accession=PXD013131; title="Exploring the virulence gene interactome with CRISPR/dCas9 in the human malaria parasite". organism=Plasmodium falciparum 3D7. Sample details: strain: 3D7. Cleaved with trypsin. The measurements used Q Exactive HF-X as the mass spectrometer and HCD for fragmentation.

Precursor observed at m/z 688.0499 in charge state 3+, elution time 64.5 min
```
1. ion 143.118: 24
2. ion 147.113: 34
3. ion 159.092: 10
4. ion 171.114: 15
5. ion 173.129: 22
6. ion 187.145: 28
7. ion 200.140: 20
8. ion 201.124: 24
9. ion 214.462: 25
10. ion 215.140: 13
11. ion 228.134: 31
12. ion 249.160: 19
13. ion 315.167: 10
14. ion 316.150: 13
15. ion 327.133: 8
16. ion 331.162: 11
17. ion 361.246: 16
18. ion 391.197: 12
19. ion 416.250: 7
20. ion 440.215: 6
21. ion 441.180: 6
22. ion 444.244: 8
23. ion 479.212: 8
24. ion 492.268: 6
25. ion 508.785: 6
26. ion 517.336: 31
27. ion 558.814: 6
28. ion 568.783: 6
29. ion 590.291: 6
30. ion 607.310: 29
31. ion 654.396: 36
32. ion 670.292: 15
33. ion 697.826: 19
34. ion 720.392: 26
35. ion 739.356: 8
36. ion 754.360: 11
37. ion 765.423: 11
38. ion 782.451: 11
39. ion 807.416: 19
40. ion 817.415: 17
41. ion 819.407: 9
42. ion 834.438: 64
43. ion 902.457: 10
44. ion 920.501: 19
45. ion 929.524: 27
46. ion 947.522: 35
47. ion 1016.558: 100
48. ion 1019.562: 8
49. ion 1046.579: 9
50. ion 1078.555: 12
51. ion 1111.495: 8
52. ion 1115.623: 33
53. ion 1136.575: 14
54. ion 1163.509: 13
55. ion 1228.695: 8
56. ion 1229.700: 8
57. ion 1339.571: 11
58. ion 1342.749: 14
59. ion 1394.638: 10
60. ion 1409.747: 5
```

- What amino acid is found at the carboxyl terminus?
  K = lysine.

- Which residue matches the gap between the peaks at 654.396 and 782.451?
  Taking the difference yields 128.055, in agreement with glutamine (Q), residue mass 128.059.

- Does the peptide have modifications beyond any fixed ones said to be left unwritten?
  Modifications to report: none.

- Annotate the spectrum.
  147.11 -> y1 +K | 361.25 -> y3 +TL | 517.34 -> y5 +GV | 654.40 -> y6 +H | 782.45 -> y7 +Q | 929.52 -> y8 +F | 1016.56 -> y9 +S | 508.79 -> y9(2+) | 1115.62 -> y10 +V | 1228.70 -> y11 +L | 1342.75 -> y12 +N | 331.16 -> b3 +KSD | 444.24 -> b4 +I | 607.31 -> b5 +Y | 720.39 -> b6 +I | 834.44 -> b7 +N | 947.52 -> b8 +L | 1046.58 -> b9 +V | 765.42 -> y7-NH3 | 817.42 -> b7-NH3 | 416.25 -> a4 | 173.13 -> int(VT-CO) | 187.15 -> int(TL-CO) | 200.14 -> int(IN-CO) | 201.12 -> int(VT) | 215.14 -> int(TL) | 228.13 -> int(IN) | 316.15 -> int(SDI) | 391.20 -> int(YIN) | 479.21 -> int(SDIY) | 1229.70 -> y11 iso1

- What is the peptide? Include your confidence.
  KSDIYINLVSFQHGVTLK
Reliability: 99%